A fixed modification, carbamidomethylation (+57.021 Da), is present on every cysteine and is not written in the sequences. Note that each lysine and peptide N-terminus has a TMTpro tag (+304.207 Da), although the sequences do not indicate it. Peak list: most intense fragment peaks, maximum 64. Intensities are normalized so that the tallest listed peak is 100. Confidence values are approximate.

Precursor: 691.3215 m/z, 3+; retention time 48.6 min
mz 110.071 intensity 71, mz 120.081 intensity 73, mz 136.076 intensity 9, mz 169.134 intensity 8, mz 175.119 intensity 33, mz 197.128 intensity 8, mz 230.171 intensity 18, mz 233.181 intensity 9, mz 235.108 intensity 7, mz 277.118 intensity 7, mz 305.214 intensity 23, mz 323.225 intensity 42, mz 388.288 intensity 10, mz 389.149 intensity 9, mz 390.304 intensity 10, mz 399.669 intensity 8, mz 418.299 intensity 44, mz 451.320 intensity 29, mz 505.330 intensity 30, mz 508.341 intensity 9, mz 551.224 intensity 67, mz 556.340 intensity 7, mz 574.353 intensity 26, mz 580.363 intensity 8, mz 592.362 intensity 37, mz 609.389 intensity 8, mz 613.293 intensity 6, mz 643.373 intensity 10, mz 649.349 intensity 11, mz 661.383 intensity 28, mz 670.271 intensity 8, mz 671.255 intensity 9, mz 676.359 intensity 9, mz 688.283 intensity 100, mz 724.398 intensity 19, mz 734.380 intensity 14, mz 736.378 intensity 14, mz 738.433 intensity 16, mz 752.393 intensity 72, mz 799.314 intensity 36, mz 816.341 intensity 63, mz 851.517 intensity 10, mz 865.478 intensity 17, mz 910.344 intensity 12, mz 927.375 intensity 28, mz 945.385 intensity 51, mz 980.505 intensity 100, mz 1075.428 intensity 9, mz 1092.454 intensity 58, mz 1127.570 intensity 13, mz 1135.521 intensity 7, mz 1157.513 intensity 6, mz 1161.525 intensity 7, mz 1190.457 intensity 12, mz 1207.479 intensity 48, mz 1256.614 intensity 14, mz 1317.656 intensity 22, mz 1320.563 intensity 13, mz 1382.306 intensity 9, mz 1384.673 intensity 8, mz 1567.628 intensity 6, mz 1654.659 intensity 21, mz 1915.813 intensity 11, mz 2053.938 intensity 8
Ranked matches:
  ISSCLDFEQHSCER, firm
PTMs: only the fixed ones
Calculated monoisotopic mass: 2070.9424 Da
Explained intensity: 76%
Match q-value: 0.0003
Residues whose order the peaks leave open: S11-E13
Fragment annotation:
110.07 → Imm-H
120.08 → Imm-F
175.12 → y1
277.12 → internal FE
305.21 → intact tag
389.15 → internal CLD
390.30 → a1
399.67 → y6-H2O++
418.30 → b1
505.33 → b2
551.22 → y4
574.35 → b3-H2O
592.36 → b3
670.27 → y5-H2O
671.26 → y5-NH3
688.28 → y5
724.40 → a4
734.38 → b4-H2O
752.39 → b4
799.31 → y6-NH3
816.34 → y6
865.48 → b5
927.38 → y7-H2O
945.39 → y7
980.51 → b6
1075.43 → y8-NH3
1092.45 → y8
1127.57 → b7
1190.46 → y9-NH3
1207.48 → y9
1256.61 → b8
1320.56 → y10
1384.67 → b9
1567.63 → y12
1654.66 → y13

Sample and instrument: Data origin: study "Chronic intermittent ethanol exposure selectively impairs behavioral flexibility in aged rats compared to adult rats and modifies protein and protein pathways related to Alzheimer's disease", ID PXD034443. The sample was prepared from Rattus norvegicus. Conditions of this sample: material: hippocampus; time: young adult (8 weeks old at start); tmt mix: ethanol gavage and water gavage rats; fraction: 19. Proteolysis: trypsin. Analysis was carried out on Q Exactive HF.